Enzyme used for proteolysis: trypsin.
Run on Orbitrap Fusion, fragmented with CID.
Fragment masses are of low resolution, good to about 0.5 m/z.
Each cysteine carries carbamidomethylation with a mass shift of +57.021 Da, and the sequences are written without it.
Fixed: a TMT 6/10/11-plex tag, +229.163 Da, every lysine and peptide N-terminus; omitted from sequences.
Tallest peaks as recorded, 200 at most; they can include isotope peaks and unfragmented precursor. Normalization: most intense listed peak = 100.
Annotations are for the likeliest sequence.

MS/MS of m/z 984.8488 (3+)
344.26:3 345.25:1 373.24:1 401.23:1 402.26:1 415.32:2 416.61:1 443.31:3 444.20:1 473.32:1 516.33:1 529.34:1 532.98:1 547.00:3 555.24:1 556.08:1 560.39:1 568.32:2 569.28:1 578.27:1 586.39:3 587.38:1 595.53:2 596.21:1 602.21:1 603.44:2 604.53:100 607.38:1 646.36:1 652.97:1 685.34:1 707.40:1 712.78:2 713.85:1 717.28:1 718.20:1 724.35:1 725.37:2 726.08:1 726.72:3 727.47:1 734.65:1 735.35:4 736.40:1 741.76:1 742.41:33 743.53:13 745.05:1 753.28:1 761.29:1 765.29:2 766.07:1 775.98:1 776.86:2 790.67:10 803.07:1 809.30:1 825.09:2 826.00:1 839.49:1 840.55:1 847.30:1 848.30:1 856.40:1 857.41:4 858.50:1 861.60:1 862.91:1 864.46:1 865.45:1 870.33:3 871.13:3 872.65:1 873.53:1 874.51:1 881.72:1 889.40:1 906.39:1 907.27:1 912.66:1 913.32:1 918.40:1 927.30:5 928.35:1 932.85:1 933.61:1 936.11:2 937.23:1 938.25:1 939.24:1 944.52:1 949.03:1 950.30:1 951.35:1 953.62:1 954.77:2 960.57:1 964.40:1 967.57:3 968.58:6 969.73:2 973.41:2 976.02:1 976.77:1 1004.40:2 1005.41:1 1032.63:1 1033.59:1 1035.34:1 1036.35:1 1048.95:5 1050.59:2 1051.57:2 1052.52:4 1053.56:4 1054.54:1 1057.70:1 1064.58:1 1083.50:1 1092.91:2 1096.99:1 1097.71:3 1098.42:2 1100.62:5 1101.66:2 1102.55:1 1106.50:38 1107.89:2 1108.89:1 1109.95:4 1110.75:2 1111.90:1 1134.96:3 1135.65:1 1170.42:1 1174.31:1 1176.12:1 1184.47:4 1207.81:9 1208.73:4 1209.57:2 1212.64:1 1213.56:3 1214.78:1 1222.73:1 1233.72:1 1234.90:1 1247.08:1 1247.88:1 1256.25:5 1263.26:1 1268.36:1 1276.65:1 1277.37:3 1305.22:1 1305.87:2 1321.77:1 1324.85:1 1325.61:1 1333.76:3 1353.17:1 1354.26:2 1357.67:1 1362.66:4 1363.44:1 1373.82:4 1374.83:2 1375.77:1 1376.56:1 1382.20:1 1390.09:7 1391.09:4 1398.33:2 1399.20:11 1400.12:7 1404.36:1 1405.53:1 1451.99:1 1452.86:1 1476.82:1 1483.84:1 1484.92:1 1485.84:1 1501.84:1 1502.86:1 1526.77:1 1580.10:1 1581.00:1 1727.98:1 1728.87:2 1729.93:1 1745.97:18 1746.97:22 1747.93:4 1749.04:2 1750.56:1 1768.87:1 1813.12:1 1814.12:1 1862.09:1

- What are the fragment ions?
  344.26  b1+
415.32  a2+
443.31  b2+
444.20  b2+ iso1
547.00  b5++
568.32  y5-H2O+
569.28  y5-H2O+ iso1
586.39  y5+
587.38  y5+ iso1
604.53  b6++
726.72  b8++
735.35  b4+
736.40  b4+ iso1
742.41  y7+
743.53  y7+ iso1
790.67  b9++
857.41  y8+
858.50  y8+ iso1
927.30  b11++
967.57  y9-H2O+
968.58  y9-NH3+
969.73  y9-NH3+ iso1
1100.62  y10+
1101.66  y10+ iso1
1106.50  b14++
1109.95  y17++
1184.47  b16++
1207.81  b6+
1208.73  b6+ iso1
1213.56  y11+
1373.82  y12+
1374.83  y12+ iso1
1390.09  b20++
1745.97  y15+
1746.97  y15+ iso1

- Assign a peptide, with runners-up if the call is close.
  NVYEKDPFQCLDQDGVGQLIR
How sure: 0.99

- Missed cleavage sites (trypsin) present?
  No cut occurred after K5, so the count is 1.

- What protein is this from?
  pyruvate, phosphate dikinase (PAPYR_9710, A0ABQ8UCJ7), residues 939 to 959.

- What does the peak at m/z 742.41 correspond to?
  m/z: 742.41 | Ion: y7+ | Description: the last 7 residues (GVGQLIR), charge 1+

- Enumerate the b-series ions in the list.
  b1, b2, b4, b5, b6, b8, b9, b11, b14, b16 and b20.